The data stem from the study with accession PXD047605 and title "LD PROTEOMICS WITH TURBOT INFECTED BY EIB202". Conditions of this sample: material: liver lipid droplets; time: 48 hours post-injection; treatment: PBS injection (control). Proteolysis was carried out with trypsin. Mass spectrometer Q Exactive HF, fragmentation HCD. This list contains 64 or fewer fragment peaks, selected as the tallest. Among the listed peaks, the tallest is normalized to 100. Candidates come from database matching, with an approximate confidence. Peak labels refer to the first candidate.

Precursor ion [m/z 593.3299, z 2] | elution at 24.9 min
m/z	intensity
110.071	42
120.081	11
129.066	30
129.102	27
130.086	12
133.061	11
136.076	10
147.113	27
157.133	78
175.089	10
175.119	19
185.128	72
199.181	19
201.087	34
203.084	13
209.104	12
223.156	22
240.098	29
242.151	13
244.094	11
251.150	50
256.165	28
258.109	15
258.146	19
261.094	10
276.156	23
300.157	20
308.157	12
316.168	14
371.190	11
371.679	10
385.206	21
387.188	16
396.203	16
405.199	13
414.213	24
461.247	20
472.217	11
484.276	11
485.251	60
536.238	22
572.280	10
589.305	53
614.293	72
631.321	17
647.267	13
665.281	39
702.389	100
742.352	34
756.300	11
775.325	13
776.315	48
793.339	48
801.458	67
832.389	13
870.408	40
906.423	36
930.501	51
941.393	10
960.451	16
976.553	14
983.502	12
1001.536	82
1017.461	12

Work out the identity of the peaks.
175.12 [y1 +R], 461.25 [y4 +NTA], 589.31 [y5 +Q], 702.39 [y6 +I], 801.46 [y7 +V], 930.50 [y8 +E], 1001.54 [y9 +A], 185.13 [b2 +AL], 256.17 [b3 +A], 385.21 [b4 +E], 484.28 [b5 +V], 572.28 [y5-NH3], 157.13 [a2], 300.16 [internal-AEV]

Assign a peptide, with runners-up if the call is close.
ALAEVIQNTAR
Est. probability: 0.90
Not ruled out: none
Further peaks fit a co-eluting peptide: HLYAEQQLQEMEEK/3 at m/z 592.61, with 147.11 [y1], 251.15 [b2], 276.16 [y2], 405.20 [y3], 414.21 [b3], 485.25 [b4], 536.24 [y4], 614.29 [b5], 665.28 [y5], 742.35 [b6], 793.34 [y6], 870.41 [b7], 906.42 [y7]